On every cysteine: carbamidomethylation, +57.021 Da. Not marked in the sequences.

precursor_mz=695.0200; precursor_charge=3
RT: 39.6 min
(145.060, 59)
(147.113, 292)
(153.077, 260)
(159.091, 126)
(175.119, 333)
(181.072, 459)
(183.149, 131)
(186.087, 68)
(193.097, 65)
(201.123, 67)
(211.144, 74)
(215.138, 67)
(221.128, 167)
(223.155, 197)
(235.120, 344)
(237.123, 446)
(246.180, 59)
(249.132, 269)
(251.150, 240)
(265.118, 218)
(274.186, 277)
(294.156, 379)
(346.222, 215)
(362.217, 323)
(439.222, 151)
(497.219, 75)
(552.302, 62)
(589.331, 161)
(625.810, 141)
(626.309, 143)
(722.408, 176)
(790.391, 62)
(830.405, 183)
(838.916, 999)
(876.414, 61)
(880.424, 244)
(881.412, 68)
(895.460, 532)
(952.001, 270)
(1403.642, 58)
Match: [+43.0058]-HLLPLTDRVDSFNEEVR
Probability: 0.90
Mods: carbamylation on the N-terminus; Chemical formula: C90H143N27O30; Cleavages seen: 8 of 16; Protein match: Integrin beta-5 (ITGB5, P18084); Position in protein: 219-235; Species: Homo sapiens; Observed mass: 2082.038 Da; Stretches of unproven order: L5-D7, R8-D10, S11-E15
Fragment matches: y1 at 175.119 | y2 at 274.186 | y7 at 880.424 | y10^2+ at 625.810 | y13^2+ at 790.391 | y14^2+ at 838.916 | y15^2+ at 895.460 | y16^2+ at 952.001 | b1 at 181.072 | b2 at 294.156 | y14-NH3^2+ at 830.405 | a1 at 153.077 | int(LP-CO) at 183.149 | int(LP) at 211.144 | int(LT) at 215.138 | y10^2+ isotope at 626.309

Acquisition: The origin of the sample is Homo sapiens. Sample details: material: lung tissue; clinical group: lung squamous cell carcinoma tumor; method: label-free LC-MS/MS, Q Exactive, basic reversed-phase fractionation; fraction: bRPLC fraction 06. For digestion, trypsin was used. Fragmentation = HCD.